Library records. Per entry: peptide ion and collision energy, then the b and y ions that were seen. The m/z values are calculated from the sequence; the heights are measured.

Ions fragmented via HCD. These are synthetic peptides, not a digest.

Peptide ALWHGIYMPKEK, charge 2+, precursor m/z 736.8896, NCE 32
BEGIN PEAKS
501.303(100) <y4>
965.512(88) <y8>
551.789(73) <y9 2+>
972.476(37) <b8>
841.436(35) <b7>
1102.571(35) <y9>
276.155(31) <y2>
565.288(30) <b5>
678.372(26) <b6>
795.407(25) <y6>
508.267(23) <b4>
644.829(22) <y10 2+>
632.344(19) <y5>
147.113(13) <y1>
908.491(11) <y7>
404.250(10) <y3>
1288.651(8) <y10>
185.128(8) <b2>
663.837(7) <b11 2+>
701.371(5) <y11 2+>
371.208(3) <b3>
1197.624(3) <b10>
1326.666(2) <b11>
END PEAKS

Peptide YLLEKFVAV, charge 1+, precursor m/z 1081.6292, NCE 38
BEGIN PEAKS
277.155(100) <b2>
390.239(20) <b3>
794.445(14) <b6>
519.281(7) <b4>
END PEAKS

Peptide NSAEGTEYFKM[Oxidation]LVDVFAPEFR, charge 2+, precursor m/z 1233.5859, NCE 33
BEGIN PEAKS
548.283(100) <y4>
865.457(88) <y7>
980.484(67) <y8>
766.388(58) <y6>
619.320(57) <y5>
322.187(49) <y2>
1192.636(45) <y10>
1079.552(36) <y9>
202.082(26) <b2>
175.119(22) <y1>
273.119(21) <b3>
402.162(17) <b4>
1339.672(13) <y11>
689.274(13) <b7>
1467.766(12) <y12>
852.337(10) <b8>
1033.009(8) <y17 2+>
560.231(7) <b6>
999.405(6) <b9>
1133.048(5) <y19 2+>
1614.835(4) <y13>
1274.536(3) <b11>
459.183(3) <b5>
889.453(3) <y14 2+>
1097.530(3) <y18 2+>
451.230(2) <y3>
953.974(2) <y15 2+>
END PEAKS

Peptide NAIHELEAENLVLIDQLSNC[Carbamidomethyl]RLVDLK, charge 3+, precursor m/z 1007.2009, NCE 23
BEGIN PEAKS
260.197(100) <y2>
1380.703(98) <b24 2+>
1292.686(64) <y22 2+>
1171.623(58) <y20 2+>
1361.216(52) <y23 2+>
299.171(49) <b3>
565.273(44) <b5>
436.230(41) <b4>
1107.102(30) <y19 2+>
807.400(29) <b7>
147.113(29) <y1>
673.366(28) <y11 2+>
667.341(27) <b12 2+>
186.087(22) <b2>
678.357(22) <b6>
878.437(22) <b8>
375.224(19) <y3>
1333.675(16) <b12>
END PEAKS

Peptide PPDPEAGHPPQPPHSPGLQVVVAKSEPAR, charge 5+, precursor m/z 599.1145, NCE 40
BEGIN PEAKS
559.283(100) <y5>
343.209(71) <y3>
758.416(69) <y7>
175.119(68) <y1>
562.262(59) <b11 2+>
857.484(58) <y8>
801.353(43) <b8>
687.378(40) <y6>
310.140(34) <b3>
956.552(33) <y9>
565.934(26) <b17 3+>
401.180(20) <b8 2+>
429.246(19) <y8 2+>
848.397(19) <b17 2+>
664.294(19) <b7>
646.315(19) <b19 3+>
472.251(17) <y4>
1055.621(15) <y10>
725.922(11) <y14 2+>
603.629(10) <b18 3+>
610.788(9) <b12 2+>
771.360(9) <b15 2+>
536.235(9) <b5>
935.021(9) <y18 2+>
449.706(8) <b9 2+>
607.272(8) <b6>
1123.517(7) <b11>
514.576(6) <b15 3+>
727.844(6) <b14 2+>
904.939(6) <b18 2+>
379.711(5) <y7 2+>
659.315(5) <b13 2+>
172.108(3) <y3 2+>
END PEAKS

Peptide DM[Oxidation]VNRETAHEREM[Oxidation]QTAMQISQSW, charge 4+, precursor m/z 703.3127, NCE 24
BEGIN PEAKS
730.982(100) <b18 3+>
292.129(59) <y2>
205.097(42) <y1>
1095.970(40) <b18 2+>
869.385(29) <b22 3+>
768.677(27) <b19 3+>
1031.941(20) <b17 2+>
688.296(18) <b17 3+>
797.688(17) <b20 3+>
644.616(15) <b16 3+>
840.374(13) <b21 3+>
1152.512(9) <b19 2+>
966.420(9) <b16 2+>
420.188(6) <y3>
930.902(5) <b15 2+>
1196.028(4) <b20 2+>
507.220(4) <y4>
880.378(4) <b14 2+>
879.403(4) <y7>
END PEAKS

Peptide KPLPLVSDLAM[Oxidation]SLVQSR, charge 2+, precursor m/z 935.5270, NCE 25
BEGIN PEAKS
339.239(100) <b3>
907.467(83) <y8>
1531.815(82) <y14>
1222.610(45) <y11>
648.444(42) <b6>
822.953(40) <y15 2+>
766.411(34) <y14 2+>
1020.551(33) <y9>
850.503(32) <b8>
226.155(22) <b2>
871.479(21) <y16 2+>
175.119(15) <y1>
390.210(13) <y3>
549.376(12) <b5>
1135.578(11) <y10>
963.587(11) <b9>
1321.678(10) <y12>
262.151(10) <y2>
1644.899(9) <y15>
735.476(8) <b7>
689.394(8) <y6>
489.278(7) <y4>
836.429(5) <y7>
1034.625(5) <b10>
1480.844(5) <b14>
1608.903(5) <b15>
1741.952(4) <y16>
END PEAKS

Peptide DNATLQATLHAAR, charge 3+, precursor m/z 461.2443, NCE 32
BEGIN PEAKS
739.421(100) <y7>
230.077(71) <b2>
454.252(49) <y4>
668.384(47) <y6>
490.785(35) <y9 2+>
867.480(34) <y8>
317.193(33) <y3>
434.243(25) <y8 2+>
567.336(22) <y5>
175.119(19) <y1>
370.214(19) <y7 2+>
541.309(15) <y10 2+>
227.630(14) <y4 2+>
301.114(13) <b3>
284.172(12) <y5 2+>
246.156(9) <y2>
576.828(8) <y11 2+>
334.696(7) <y6 2+>
980.564(6) <y9>
END PEAKS

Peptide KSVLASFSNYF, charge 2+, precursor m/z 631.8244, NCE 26
BEGIN PEAKS
934.499(100) <b9>
166.086(53) <y1>
1097.563(43) <b10>
329.150(36) <y2>
499.324(35) <b5>
549.285(34) <b10 2+>
428.287(18) <b4>
733.424(17) <b7>
820.456(13) <b8>
586.356(11) <b6>
467.753(8) <b9 2+>
315.203(6) <b3>
764.325(5) <y6>
530.225(4) <y4>
677.293(3) <y5>
835.362(3) <y7>
443.193(3) <y3>
948.446(2) <y8>
410.732(2) <b8 2+>
216.134(2) <b2>
367.216(1) <b7 2+>
END PEAKS

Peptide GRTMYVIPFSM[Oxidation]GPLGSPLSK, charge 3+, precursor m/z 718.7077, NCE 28
BEGIN PEAKS
821.434(100) <b7>
667.345(69) <y13 2+>
708.350(51) <b6>
855.493(33) <y9>
798.472(20) <y8>
588.335(19) <y6>
1089.561(17) <y11>
444.282(17) <y4>
1333.682(17) <y13>
1065.555(12) <b9>
1002.529(10) <y10>
399.740(10) <y8 2+>
609.281(8) <b5>
234.145(8) <y2>
723.887(7) <y14 2+>
1004.505(7) <b19 2+>
545.284(6) <y11 2+>
459.747(6) <b8 2+>
147.113(6) <y1>
1236.629(6) <y12>
531.314(5) <y5>
428.250(4) <y9 2+>
1152.587(4) <b10>
701.419(4) <y7>
501.768(4) <y10 2+>
411.221(3) <b7 2+>
354.679(3) <b6 2+>
1299.622(2) <b11>
1356.644(2) <b12>
576.797(1) <b10 2+>
650.315(1) <b11 2+>
678.826(1) <b12 2+>
END PEAKS

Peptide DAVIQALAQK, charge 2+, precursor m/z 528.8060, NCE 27
BEGIN PEAKS
771.472(100) <y7>
286.140(67) <b3>
658.388(60) <y6>
187.071(44) <b2>
530.330(33) <y5>
147.113(33) <y1>
386.240(18) <y7 2+>
870.541(16) <y8>
399.224(12) <b4>
346.208(10) <y3>
275.171(6) <y2>
END PEAKS

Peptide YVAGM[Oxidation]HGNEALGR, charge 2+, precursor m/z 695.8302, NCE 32
BEGIN PEAKS
564.764(100) <y11 2+>
853.427(87) <y8>
716.369(75) <y7>
427.217(46) <y8 2+>
529.246(44) <y10 2+>
263.139(40) <b2>
416.262(34) <y4>
175.119(30) <y1>
614.299(29) <y12 2+>
1128.521(28) <y11>
END PEAKS

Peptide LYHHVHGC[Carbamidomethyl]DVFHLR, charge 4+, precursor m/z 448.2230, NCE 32
BEGIN PEAKS
505.246(100) <y12 3+>
425.262(56) <y3>
572.330(53) <y4>
570.772(51) <y9 2+>
175.119(46) <y1>
688.836(42) <y11 2+>
560.243(38) <b9 2+>
559.600(38) <y13 3+>
502.243(37) <y8 2+>
288.203(32) <y2>
459.560(28) <y11 3+>
1003.478(26) <y8>
786.426(17) <y6>
213.135(14) <y3 2+>
620.306(14) <y10 2+>
336.203(14) <y5 2+>
286.669(12) <y4 2+>
380.850(12) <y9 3+>
END PEAKS

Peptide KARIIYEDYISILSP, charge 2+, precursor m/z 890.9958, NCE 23
BEGIN PEAKS
833.464(100) <b14 2+>
789.948(67) <b13 2+>
733.406(32) <b12 2+>
676.864(19) <b11 2+>
203.103(11) <y2>
116.071(8) <y1>
1265.689(5) <b10>
633.348(4) <b10 2+>
989.541(3) <b8>
316.187(3) <y3>
582.409(2) <b5>
END PEAKS